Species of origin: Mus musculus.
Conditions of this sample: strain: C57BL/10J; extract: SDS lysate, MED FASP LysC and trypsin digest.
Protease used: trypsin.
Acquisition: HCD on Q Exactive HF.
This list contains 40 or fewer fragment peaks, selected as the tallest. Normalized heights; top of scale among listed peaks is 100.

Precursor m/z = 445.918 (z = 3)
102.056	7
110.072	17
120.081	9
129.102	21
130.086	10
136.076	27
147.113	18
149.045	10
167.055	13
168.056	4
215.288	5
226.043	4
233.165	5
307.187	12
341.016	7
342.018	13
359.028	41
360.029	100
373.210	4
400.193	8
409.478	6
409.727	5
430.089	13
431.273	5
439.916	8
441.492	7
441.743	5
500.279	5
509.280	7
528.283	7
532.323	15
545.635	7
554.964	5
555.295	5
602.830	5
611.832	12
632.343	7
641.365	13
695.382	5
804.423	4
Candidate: LERELYTQRK
Chance of being right: 0.99
Share of listed intensity explained: 33%; Cleavages seen: 6 of 9; Protein: Protein LZIC (Lzic, Q8K3C3); Location: 122-131; Species: Mus musculus; Order not fixed by the main ion series: E2-E4, Q8-R9
Annotated peaks: 136.076 immonium Y, 129.102 y1-H2O, 147.113 y1, 532.323 y4, 641.365 b5, 611.832 y9++, 130.086 y1-NH3, 439.916 precursor-H2O+++, 102.056 immonium E, 528.283 b4, 695.382 y5, 431.273 y3, 602.830 y9-H2O++, 804.423 b6